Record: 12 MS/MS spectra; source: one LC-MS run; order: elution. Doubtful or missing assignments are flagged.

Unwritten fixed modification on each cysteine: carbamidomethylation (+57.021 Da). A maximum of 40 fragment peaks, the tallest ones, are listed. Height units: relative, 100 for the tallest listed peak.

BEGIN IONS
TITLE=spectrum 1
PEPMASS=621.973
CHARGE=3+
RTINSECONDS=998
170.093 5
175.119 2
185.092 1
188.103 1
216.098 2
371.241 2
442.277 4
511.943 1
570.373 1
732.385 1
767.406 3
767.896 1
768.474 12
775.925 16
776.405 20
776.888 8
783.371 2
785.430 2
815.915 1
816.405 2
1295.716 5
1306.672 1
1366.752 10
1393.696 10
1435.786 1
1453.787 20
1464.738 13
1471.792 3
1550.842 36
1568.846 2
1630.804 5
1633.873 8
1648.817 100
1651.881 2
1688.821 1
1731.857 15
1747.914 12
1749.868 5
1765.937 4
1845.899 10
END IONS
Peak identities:
- 175.119: y1
- 371.241: y3
- 442.277: y4
- 570.373: y5
- 768.474: y7
- 1306.672: y11
- 1393.696: y12
- 1464.738: y13
- 1648.817: y15
- 1749.868: y16
- 216.098: b3
- 1295.716: y12-H3PO4
- 1366.752: y13-H3PO4
- 1453.787: y14-H3PO4
- 1550.842: y15-H3PO4
- 1630.804: y15-H2O
- 775.925: y15-H3PO4(2+)
- 815.915: y15-H2O(2+)
- 816.405: y15-NH3(2+)
- 1651.881: y16-H3PO4
- 1731.857: y16-H2O
- 188.103: a3
- 185.092: int(PS)
Rank 1: GGTPSASTRNS[+79.9663]PTKAPVR, probability 80% / GGTPSAST[+79.9663]RNSPTKAPVR, probability 10% / GGTPSAS[+79.9663]TRNSPTKAPVR, probability 10%
The site of the modification is ambiguous.

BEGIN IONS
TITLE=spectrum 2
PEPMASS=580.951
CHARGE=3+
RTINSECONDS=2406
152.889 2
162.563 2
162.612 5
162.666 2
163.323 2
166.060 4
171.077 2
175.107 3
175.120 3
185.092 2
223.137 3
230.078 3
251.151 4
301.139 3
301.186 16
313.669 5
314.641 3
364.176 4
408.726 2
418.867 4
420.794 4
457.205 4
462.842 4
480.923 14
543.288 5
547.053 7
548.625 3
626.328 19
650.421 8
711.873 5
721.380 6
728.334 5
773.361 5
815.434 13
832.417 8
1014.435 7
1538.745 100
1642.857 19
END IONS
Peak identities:
- 301.186: y3
- 626.328: y6
- 313.669: y6(2+)
- 721.380: y14-NH3(2+)
- 185.092: b2-H3PO4
- 457.205: b8-H2O(2+)
Rank 1: TT[+79.9663]PPTQKPPSPPMPGK, probability 35% / TTPPTQKPPS[+79.9663]PPMPGK, probability 15% / T[+79.9663]TPPTQKPPSPPMPGK, probability 5%
The site of the modification is ambiguous.

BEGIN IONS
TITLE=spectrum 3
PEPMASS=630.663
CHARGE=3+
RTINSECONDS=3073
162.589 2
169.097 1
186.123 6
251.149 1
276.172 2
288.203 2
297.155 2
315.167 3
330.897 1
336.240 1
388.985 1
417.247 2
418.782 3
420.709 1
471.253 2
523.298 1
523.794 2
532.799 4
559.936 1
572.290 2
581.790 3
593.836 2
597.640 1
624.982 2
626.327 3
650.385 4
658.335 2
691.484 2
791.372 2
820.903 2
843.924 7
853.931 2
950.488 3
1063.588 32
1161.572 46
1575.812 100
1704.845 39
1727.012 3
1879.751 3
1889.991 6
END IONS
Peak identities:
- 288.203: y2
- 417.247: y3
- 950.488: y7
- 1575.812: y13
- 1704.845: y14
- 186.123: b2
- 315.167: b3
- 843.924: y14-H2O(2+)
- 169.097: b2-NH3
- 297.155: b3-H2O
- 624.982: prec-NH3(3+)
- 626.327: int(PSRLGD)
Rank 1: GKEPSRLGDIYQEELR, probability 90%

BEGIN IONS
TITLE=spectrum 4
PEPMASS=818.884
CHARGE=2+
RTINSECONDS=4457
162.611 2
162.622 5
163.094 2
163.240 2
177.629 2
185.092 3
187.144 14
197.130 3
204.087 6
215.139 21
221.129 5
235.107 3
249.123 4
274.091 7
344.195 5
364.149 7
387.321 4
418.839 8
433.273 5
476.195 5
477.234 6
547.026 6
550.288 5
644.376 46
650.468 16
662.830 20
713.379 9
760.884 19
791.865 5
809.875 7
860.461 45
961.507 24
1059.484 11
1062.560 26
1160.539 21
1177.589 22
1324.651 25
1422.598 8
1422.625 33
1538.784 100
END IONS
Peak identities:
- 433.273: y4
- 644.376: y6
- 1059.484: y9
- 1160.539: y10
- 1422.625: y12
- 215.139: b2
- 477.234: b4
- 860.461: y8-H3PO4
- 961.507: y9-H3PO4
- 1062.560: y10-H3PO4
- 1177.589: y11-H3PO4
- 1324.651: y12-H3PO4
- 662.830: y12-H3PO4(2+)
- 197.130: b2-H2O
- 344.195: b3-H2O
- 187.144: a2
- 809.875: prec-H2O(2+)
- 221.129: int(TF-CO)
- 249.123: int(TF)
- 364.149: int(TFD)
Rank 1: LTFDTTFS[+79.9663]PNTGKK, probability 99%

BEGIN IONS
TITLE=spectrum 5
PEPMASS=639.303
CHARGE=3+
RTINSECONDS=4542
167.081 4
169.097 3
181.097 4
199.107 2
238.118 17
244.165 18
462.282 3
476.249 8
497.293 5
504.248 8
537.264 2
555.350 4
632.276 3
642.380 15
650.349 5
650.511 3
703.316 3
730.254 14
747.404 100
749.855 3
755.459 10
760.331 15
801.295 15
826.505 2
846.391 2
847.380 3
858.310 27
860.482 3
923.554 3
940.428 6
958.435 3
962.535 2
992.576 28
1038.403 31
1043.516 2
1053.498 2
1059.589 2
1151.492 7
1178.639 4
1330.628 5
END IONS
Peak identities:
- 244.165: y2
- 650.349: y6
- 747.404: y7
- 860.482: y8
- 730.254: b5
- 801.295: b6
- 858.310: b7
- 632.276: b5-H3PO4
- 703.316: b6-H3PO4
- 760.331: b7-H3PO4
- 958.435: b9-H3PO4
- 1038.403: b9-H2O
- 1151.492: b10-H2O
- 181.097: int(PT-H2O)
- 199.107: int(PT)
- 504.248: int(PSVGY)
Rank 1: RYS[+79.9663]DQAGPTIPSVGYPK, probability 90%

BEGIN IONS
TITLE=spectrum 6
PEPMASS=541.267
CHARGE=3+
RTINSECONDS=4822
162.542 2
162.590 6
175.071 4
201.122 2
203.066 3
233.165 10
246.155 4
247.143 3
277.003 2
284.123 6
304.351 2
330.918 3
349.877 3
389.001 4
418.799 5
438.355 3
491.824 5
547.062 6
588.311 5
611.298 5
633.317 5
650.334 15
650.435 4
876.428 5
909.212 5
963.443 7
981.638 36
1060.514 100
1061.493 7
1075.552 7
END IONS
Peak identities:
- 633.317: y5
- 876.428: y7
- 963.443: y8
- 1060.514: y9
- 203.066: b2
- 284.123: b3-H2O
- 175.071: a2
- 247.143: int(VF)
Rank 1: DSVFIPSGWDNEKK, probability 90%

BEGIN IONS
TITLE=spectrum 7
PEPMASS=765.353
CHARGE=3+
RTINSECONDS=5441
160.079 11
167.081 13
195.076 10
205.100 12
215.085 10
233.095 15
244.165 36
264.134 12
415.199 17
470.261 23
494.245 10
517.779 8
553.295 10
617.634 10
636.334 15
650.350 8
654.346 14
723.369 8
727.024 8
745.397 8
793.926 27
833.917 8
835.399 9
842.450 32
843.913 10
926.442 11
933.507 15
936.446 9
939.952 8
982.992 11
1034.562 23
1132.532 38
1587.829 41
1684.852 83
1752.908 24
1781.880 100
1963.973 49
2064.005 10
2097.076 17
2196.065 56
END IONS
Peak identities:
- 244.165: y2
- 470.261: y4
- 654.346: y6
- 1132.532: y10
- 1781.880: y16
- 233.095: b2
- 636.334: y6-H2O
- 723.369: y7-H3PO4
- 1034.562: y10-H3PO4
- 517.779: y10-H3PO4(2+)
- 745.397: y14-H3PO4(2+)
- 793.926: y15-H3PO4(2+)
- 833.917: y15-H2O(2+)
- 842.450: y16-H3PO4(2+)
- 1963.973: y18-H3PO4
- 215.085: b2-H2O
- 415.199: b4-H3PO4
- 835.399: b8-H3PO4
- 936.446: b9-H3PO4
- 205.100: a2
- 553.295: int(PPETK)
- 650.350: int(PPPETK)
Rank 1: MTIS[+79.9663]PPPETKPTLS[+79.9663]PSPEPK, probability 95%

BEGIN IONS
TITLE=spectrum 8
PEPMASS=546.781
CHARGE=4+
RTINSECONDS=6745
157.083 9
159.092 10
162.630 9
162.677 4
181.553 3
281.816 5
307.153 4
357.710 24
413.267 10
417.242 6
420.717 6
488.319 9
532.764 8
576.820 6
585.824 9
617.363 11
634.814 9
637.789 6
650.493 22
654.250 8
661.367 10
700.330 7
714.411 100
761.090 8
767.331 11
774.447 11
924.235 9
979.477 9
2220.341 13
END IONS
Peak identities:
- 488.319: y4
- 617.363: y5
- 714.411: y6
- 357.710: y6(2+)
- 634.814: b10(2+)
- 700.330: b11(2+)
- 532.764: b9-H2O(2+)
- 585.824: b10-H3PO4(2+)
- 159.092: immonium W
Rank 1: RKSLVGT[+79.9663]PYWMAPELISR, probability 65% / RKS[+79.9663]LVGTPYWMAPELISR, probability 20% / RKSLVGTPY[+79.9663]WMAPELISR, probability 5%
The site of the modification is ambiguous.
Further peaks fit a co-eluting peptide: DHADTNIVIMLVGNK/3 at m/z 547.29, with y4 417.242, b6 654.250, y6 661.367, b7 767.331, b9 979.477

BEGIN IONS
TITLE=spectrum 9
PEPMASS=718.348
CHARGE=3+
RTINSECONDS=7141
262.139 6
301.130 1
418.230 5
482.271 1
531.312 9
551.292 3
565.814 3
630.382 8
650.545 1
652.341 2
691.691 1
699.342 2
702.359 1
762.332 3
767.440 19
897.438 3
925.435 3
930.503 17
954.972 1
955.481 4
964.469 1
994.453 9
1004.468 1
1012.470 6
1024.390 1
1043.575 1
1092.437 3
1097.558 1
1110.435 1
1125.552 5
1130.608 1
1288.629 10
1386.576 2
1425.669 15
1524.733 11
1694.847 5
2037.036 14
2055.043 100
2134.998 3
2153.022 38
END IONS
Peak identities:
- 262.139: y2
- 418.230: y4
- 531.312: y5
- 630.382: y6
- 767.440: y7
- 930.503: y8
- 1043.575: y9
- 1130.608: y10
- 565.814: y10(2+)
- 702.359: y13(2+)
- 482.271: b4
- 1110.435: b10
- 1386.576: b12
- 762.332: b13(2+)
- 551.292: b5-H3PO4
- 652.341: b6-H3PO4
- 925.435: b9-H3PO4
- 1012.470: b10-H3PO4
- 1092.437: b10-H2O
- 1125.552: b11-H3PO4
- 1288.629: b12-H3PO4
- 1425.669: b13-H3PO4
- 1524.733: b14-H3PO4
- 1694.847: b16-H3PO4
- 954.972: b18-H3PO4(2+)
- 2153.022: prec
- 301.130: int(YH)
Rank 1: [-17.0265]-QRTLS[+79.9663]TSGESLYHVLGVDK, probability 75% / [-17.0265]-QRTLST[+79.9663]SGESLYHVLGVDK, probability 20%
The site of the modification is ambiguous.

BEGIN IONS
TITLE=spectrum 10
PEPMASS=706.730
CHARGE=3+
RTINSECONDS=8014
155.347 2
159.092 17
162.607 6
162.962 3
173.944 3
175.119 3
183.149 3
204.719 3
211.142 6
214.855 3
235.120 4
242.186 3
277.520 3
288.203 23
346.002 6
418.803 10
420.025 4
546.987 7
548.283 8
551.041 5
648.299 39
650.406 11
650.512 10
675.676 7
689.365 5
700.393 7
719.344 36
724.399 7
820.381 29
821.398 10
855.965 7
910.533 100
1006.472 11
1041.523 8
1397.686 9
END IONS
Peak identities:
- 175.119: y1
- 288.203: y2
- 700.393: y6
- 910.533: y8
- 242.186: b2
- 548.283: b9(2+)
Rank 1: LKES[+79.9663]PLLPHLPLLSPDLR, probability 90%

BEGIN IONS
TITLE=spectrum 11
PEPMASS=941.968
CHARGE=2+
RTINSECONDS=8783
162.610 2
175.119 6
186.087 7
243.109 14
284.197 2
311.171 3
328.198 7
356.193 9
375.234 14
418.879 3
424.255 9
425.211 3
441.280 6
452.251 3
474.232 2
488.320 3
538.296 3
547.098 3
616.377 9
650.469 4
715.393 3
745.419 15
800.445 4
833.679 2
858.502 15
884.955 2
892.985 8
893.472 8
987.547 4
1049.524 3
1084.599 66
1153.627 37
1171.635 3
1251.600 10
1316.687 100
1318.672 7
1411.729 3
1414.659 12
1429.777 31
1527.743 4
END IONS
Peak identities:
- 175.119: y1
- 375.234: y3
- 488.320: y4
- 616.377: y5
- 745.419: y6
- 858.502: y7
- 987.547: y8
- 1084.599: y9
- 1251.600: y10
- 1414.659: y11
- 1527.743: y12
- 186.087: b2
- 243.109: b3
- 356.193: b4
- 1153.627: y10-H3PO4
- 1316.687: y11-H3PO4
- 1429.777: y12-H3PO4
- 715.393: y12-H3PO4(2+)
- 800.445: y14-H3PO4(2+)
- 452.251: b5-NH3
- 328.198: a4
- 892.985: prec-H3PO4(2+)
- 284.197: int(GLL)
Rank 1: GQGLLYS[+79.9663]PELEQISLR, probability 99%

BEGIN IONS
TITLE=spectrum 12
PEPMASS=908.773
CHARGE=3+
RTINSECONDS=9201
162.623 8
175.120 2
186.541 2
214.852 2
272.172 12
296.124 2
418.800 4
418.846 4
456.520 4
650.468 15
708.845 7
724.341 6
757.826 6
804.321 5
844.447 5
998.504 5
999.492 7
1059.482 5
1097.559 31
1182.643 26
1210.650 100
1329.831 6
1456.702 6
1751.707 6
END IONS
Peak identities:
- 175.120: y1
- 272.172: y2
- 724.341: y6
- 757.826: y13(2+)
- 998.504: b8
- 1097.559: b9
- 1210.650: b10
- 708.845: y13-H3PO4(2+)
- 1456.702: b12-H2O
- 844.447: b15-H3PO4(2+)
Rank 1: LPEFRPEEVLPS[+79.9663]PTLQSLATS[+79.9663]PR, probability 65% / LPEFRPEEVLPSPTLQS[+79.9663]LATS[+79.9663]PR, probability 10% / LPEFRPEEVLPSPT[+79.9663]LQSLATS[+79.9663]PR, probability 10% / LPEFRPEEVLPS[+79.9663]PTLQSLAT[+79.9663]SPR, probability 5%
The site of the modification is ambiguous.

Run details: Organism: Carassius carassius. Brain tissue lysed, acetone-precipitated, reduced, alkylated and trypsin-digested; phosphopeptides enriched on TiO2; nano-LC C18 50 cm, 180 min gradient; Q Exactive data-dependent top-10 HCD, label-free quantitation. Sample conditions: material: brain; extract: phosphopeptides (TiO2 enrichment). The protein sample was treated with trypsin for digestion. Mass spectrometer: Q Exactive.